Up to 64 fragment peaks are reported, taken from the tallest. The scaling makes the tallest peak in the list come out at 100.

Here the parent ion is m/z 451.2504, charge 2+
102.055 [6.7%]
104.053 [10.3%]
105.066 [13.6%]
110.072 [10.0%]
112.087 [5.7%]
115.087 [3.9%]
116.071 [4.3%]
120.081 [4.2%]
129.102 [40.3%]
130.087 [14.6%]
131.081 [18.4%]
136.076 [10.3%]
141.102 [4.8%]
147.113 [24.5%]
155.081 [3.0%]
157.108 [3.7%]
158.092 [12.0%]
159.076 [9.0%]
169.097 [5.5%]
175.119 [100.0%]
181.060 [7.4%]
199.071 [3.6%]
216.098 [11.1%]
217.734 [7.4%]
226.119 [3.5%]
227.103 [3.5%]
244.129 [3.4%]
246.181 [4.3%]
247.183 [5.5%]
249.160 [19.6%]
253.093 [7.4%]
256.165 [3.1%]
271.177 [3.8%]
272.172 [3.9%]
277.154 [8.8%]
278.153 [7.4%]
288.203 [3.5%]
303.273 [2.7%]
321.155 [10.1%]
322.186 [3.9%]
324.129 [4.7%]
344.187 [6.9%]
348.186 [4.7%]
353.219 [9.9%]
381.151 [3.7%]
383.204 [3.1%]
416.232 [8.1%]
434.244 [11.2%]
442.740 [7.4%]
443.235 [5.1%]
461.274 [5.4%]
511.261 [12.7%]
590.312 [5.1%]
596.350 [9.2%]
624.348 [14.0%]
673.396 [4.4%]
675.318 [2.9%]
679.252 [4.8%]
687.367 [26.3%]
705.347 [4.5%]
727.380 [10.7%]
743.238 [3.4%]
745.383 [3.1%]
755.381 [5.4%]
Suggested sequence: unknown

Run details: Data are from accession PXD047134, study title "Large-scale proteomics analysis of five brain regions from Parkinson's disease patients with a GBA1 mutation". Species of origin: Homo sapiens. Conditions of this sample: material: brain tissue; clinical group: idiopathic Parkinson's disease. Cleavage enzyme: trypsin. MS2 spectra: HCD, acquired on Q Exactive HF.